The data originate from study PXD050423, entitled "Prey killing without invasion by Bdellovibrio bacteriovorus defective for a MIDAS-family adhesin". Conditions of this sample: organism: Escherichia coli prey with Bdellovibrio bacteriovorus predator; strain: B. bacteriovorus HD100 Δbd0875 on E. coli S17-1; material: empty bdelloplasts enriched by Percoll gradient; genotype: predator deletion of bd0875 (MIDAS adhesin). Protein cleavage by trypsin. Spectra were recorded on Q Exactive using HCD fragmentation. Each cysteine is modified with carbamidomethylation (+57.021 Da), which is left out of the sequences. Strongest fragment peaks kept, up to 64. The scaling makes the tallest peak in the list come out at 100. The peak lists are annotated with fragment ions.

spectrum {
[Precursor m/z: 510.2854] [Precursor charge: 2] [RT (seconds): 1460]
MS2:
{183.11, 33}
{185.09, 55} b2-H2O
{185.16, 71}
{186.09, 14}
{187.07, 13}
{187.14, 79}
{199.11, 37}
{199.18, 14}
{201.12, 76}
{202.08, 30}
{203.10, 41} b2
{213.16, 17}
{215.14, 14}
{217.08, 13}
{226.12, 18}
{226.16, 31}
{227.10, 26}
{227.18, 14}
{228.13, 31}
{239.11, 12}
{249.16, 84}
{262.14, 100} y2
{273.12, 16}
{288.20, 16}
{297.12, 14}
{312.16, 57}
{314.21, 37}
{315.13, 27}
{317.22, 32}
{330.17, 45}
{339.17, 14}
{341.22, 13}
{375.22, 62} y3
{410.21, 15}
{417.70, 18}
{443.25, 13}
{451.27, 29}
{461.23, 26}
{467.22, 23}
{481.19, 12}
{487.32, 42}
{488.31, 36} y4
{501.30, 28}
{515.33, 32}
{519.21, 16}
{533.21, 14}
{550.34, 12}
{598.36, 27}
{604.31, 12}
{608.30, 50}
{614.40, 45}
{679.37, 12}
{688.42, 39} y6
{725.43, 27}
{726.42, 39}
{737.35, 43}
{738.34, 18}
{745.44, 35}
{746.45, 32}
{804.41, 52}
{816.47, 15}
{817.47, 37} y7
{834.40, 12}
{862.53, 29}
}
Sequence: TTESLLIDK, secure
Share of listed intensity explained: 19%
Residues the ladder does not order: S4-L5, D8-K9